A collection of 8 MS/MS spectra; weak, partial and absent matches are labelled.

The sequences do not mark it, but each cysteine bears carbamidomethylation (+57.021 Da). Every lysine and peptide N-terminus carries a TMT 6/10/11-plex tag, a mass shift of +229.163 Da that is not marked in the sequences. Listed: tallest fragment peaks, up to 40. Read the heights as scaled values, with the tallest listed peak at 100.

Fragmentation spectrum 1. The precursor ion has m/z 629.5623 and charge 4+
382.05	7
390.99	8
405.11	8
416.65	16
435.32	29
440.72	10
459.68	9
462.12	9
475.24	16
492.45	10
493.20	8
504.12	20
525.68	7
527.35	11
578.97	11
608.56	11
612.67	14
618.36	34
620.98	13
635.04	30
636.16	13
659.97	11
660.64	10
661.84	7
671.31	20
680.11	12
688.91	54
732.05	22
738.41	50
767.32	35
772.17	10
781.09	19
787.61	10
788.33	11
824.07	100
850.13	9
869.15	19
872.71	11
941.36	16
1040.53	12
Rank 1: no reliable match

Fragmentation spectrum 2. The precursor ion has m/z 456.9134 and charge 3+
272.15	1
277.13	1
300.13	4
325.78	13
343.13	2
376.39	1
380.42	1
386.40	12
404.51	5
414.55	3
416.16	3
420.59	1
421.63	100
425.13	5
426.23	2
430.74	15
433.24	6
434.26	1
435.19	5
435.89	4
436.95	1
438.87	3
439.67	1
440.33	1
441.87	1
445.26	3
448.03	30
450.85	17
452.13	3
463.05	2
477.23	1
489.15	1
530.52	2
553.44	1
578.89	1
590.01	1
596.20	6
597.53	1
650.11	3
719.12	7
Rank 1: no confident match

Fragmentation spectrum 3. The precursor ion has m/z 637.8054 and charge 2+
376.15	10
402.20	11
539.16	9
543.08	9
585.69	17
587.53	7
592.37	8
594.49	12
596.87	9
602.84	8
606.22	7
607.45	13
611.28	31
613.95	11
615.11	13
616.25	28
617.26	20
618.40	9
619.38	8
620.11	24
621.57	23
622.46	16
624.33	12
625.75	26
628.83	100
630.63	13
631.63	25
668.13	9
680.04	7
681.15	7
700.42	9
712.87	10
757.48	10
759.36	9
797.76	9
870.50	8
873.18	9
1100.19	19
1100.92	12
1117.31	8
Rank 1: GDFMFSADR
Certainty: very low, 35%
Identified fragments: 873.18: y7+, 402.20: b2+, 680.04: b4+, 628.83: p-H2O++

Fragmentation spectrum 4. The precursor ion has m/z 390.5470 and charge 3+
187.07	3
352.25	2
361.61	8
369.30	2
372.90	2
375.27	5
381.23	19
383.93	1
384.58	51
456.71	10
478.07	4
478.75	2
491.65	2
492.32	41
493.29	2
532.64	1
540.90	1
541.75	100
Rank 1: unassigned

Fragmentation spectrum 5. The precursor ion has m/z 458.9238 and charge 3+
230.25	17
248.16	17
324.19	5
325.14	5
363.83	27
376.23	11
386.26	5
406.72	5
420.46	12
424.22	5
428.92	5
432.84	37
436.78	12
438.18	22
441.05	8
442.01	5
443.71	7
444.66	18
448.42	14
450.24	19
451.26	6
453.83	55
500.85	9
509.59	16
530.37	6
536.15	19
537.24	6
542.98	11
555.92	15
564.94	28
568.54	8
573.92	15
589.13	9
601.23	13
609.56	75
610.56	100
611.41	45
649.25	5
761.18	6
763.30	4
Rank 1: SGSQHICK
Certainty: low, 55%
Identified fragments: 376.23: y1+, 536.15: y2+, 649.25: y3+, 589.13: b4+, 363.83: b5++, 420.46: b6++, 537.24: y2+ isotope

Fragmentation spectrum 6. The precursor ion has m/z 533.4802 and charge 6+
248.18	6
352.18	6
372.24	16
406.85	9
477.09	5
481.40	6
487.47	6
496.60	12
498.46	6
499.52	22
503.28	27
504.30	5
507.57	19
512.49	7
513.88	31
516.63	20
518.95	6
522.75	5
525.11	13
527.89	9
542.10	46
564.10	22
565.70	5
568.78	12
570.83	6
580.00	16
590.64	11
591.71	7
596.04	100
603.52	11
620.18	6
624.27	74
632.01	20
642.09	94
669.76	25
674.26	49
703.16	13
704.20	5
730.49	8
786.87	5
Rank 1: no peptide assigned

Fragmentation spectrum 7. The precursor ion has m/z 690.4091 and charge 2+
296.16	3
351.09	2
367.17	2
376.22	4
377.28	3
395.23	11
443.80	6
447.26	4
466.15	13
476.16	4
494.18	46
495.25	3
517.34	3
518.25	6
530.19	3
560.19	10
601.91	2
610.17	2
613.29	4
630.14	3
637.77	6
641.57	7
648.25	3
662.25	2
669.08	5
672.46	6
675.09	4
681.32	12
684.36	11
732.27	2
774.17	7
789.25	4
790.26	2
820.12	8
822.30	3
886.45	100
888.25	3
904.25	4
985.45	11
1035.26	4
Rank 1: unassigned

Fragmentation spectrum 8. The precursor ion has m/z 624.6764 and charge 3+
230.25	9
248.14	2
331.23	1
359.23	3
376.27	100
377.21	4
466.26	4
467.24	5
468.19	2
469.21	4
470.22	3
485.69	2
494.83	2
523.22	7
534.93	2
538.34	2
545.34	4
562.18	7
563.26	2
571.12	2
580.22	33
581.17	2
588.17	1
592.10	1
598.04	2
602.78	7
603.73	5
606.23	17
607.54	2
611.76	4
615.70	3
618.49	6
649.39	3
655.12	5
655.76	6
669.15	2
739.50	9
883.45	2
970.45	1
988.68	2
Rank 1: unknown

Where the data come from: This one is from Mus musculus. Peptides were generated by digestion with trypsin. The method of fragmentation was CID. Fragment masses are of low resolution, good to about 0.5 m/z.